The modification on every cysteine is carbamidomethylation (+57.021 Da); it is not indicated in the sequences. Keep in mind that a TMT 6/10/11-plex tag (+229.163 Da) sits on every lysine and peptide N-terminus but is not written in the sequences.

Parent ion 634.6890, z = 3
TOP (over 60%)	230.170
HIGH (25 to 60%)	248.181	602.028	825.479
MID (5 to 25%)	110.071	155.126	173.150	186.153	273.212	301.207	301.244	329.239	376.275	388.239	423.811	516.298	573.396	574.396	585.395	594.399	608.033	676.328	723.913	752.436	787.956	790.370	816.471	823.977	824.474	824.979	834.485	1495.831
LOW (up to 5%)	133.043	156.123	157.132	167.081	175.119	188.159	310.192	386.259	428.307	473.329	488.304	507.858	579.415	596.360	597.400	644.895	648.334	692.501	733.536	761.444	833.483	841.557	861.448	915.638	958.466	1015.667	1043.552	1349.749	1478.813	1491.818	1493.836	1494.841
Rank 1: ASQCNVS[Phospho]LKK (prob. 0.99)
Backbone bonds with an ion: 8 of 9; Protein match: CTD small phosphatase-like protein (CTDSPL, O15194); Location: 27-36; Organism: Homo sapiens; Neutral mass: 1901.045 Da
What each peak is: y1 +K (376.275), y2 +K (733.536), y3++ +L (423.811), b1 +A (301.207), b2 +S (388.239), b3 +Q (516.298), b4 +C (676.328), b5 +N (790.370), y4-H3PO4 (915.638), y5-H3PO4++ (507.858), y7-H3PO4++ (644.895), y9-H3PO4++ (752.436), b7-H3PO4 (958.466), a1 (273.212), a3 (488.304), a4 (648.334), p-H3PO4+++ (602.028), imm C(cam) (133.043), whole tag (230.170)

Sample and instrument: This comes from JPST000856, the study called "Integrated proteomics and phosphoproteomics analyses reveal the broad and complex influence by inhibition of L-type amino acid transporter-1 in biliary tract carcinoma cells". The sample is from Homo sapiens. Sample conditions: strain: HuCCT1; material: biliary tract cancer cells; extract: IMAC phosphopeptide enrichment. Digestion was done with trypsin. Spectra were acquired on Q Exactive.